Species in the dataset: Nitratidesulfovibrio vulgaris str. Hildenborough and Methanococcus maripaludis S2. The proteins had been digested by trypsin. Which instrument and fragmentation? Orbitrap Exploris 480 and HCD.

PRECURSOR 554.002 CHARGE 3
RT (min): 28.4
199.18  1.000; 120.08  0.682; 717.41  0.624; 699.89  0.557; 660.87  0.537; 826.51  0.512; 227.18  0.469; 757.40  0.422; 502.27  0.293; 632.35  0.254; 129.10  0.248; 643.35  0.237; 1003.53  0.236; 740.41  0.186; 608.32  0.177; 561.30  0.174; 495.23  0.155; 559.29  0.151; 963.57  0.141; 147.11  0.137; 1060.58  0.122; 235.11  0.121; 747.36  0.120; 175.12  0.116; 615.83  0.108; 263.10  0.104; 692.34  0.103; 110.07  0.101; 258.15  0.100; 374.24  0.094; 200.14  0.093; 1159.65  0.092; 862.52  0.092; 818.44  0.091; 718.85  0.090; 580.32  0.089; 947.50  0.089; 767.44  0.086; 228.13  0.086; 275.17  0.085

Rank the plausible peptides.
LLLGGTAAHPLLEVQK
Reliability: 99%

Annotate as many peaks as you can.
110.07 -> imm(H) | 129.10 -> y1-H2O | 147.11 -> y1 | 199.18 -> a2 | 200.14 -> internal VQ-CO | 227.18 -> b2 | 228.13 -> internal VQ | 258.15 -> y2-NH3 | 275.17 -> y2 | 374.24 -> y3 | 660.87 -> y13^2 | 717.41 -> y14^2 | 826.51 -> y7 | 963.57 -> y8

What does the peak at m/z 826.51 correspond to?
What appears at m/z 826.51 is y7, namely the last 7 residues (PLLEVQK), charge 1+.

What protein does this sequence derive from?
2-oxoglutarate dehydrogenase, E3 component, lipoamide dehydrogenase (lpdA, Q72C61, Nitratidesulfovibrio vulgaris), residues 50 to 65.